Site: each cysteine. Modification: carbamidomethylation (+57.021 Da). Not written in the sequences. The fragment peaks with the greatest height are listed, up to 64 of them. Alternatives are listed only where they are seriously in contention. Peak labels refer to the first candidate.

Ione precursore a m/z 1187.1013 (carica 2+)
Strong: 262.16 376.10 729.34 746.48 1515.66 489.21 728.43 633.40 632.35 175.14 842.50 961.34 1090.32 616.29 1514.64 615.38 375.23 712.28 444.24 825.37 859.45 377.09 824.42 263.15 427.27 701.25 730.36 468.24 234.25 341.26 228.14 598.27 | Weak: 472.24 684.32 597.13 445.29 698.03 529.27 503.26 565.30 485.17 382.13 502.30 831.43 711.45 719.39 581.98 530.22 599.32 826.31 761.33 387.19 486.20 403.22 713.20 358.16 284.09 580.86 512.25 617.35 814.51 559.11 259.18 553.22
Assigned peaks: y1 at 175.14; y3 at 375.23; y4 at 503.26; y5 at 632.35; y6 at 761.33; y8 at 961.34; y9 at 1090.32; y13 at 1514.64; y14++ at 814.51; b2 at 262.16; b3 at 376.10; b4 at 489.21; b6 at 633.40; b7 at 746.48; b8 at 859.45; y4-H2O at 485.17; b4-NH3 at 472.24; b5-NH3 at 559.11; b6-H2O at 615.38; b6-NH3 at 616.29; b7-H2O at 728.43; b7-NH3 at 729.34; b8-NH3 at 842.50; a2 at 234.25; a8 at 831.43; b3-H2O or y3-NH3 at 358.16; b6-NH3 isotope at 617.35; b7-NH3 isotope at 730.36
Peptide matches:
#1 NFNLSGLLPEVVESIEEQAER: confident
Molecular formula: C103H165N27O37
Monoisotopic mass: 2372.1860 Da
Cleavages seen: 13 of 20
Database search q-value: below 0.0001
Observed mass: 2372.188 Da
Stretches of unproven order: N1-F2, S5-G6, P9-V12, S14-I15, A19-E20

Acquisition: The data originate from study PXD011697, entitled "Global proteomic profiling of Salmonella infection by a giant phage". Taxonomy: Salmonella phage SPN3US. The sample: material: cells; medium: M9CA medium with glucose. Cleaved with trypsin. The mass spectrometer was Orbitrap Fusion Lumos. Low-resolution MS/MS; allow 0.5 m/z on fragment masses.